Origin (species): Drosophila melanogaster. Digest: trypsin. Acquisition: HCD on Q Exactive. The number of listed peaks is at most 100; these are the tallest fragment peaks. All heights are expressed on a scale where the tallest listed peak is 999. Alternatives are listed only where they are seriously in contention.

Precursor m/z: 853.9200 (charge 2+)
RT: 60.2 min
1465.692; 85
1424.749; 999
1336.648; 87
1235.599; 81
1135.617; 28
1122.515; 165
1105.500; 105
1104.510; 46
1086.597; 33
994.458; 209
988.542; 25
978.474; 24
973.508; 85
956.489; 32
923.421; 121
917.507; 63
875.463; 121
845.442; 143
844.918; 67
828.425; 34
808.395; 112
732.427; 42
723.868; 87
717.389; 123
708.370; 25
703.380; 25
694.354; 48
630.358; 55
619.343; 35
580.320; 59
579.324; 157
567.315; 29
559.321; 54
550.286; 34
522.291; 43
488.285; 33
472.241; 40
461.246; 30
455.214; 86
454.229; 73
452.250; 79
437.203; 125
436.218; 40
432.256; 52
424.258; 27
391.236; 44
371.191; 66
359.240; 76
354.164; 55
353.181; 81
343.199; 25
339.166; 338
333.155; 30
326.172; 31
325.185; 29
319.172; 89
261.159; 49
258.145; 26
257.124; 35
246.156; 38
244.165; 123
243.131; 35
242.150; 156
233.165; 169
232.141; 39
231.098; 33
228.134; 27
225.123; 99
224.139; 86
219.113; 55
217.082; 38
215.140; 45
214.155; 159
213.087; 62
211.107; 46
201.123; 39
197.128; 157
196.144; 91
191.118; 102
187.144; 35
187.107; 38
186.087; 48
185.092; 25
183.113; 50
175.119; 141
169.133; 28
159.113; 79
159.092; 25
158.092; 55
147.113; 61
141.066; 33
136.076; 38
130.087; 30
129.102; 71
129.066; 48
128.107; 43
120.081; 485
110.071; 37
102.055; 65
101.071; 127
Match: QLETLQADNDFLSGR (0.99)
Mods: none | Theoretical neutral mass: 1705.8271 Da | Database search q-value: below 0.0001 | Protein: LD23155p (Rbpn-5, Q9W2M0) | Species: Drosophila melanogaster
Labelled peaks: 120.081 -> F immonium, 994.458 -> y9, 1122.515 -> y10, 214.155 -> a2, 579.324 -> y5, 242.150 -> b2, 175.119 -> y1, 101.071 -> a1, 923.421 -> y8, 808.395 -> y7, 1105.500 -> y10-NH3, 225.123 -> b2-NH3, 319.172 -> y3, 1336.648 -> y12, 455.214 -> b4-NH3, 224.139 -> b2-H2O, 1465.692 -> y13, 1235.599 -> y11, 353.181 -> b3-H2O, 454.229 -> b4-H2O, 844.918 -> parent-H2O(2+), 371.191 -> b3, 102.055 -> E immonium, 158.092 -> y1-NH3, 354.164 -> b3-NH3, 432.256 -> y4, 694.354 -> y6, 1104.510 -> y10-H2O, 472.241 -> b4, 232.141 -> y2, 567.315 -> b5-H2O, 258.145 -> int. LSG, 343.199 -> a3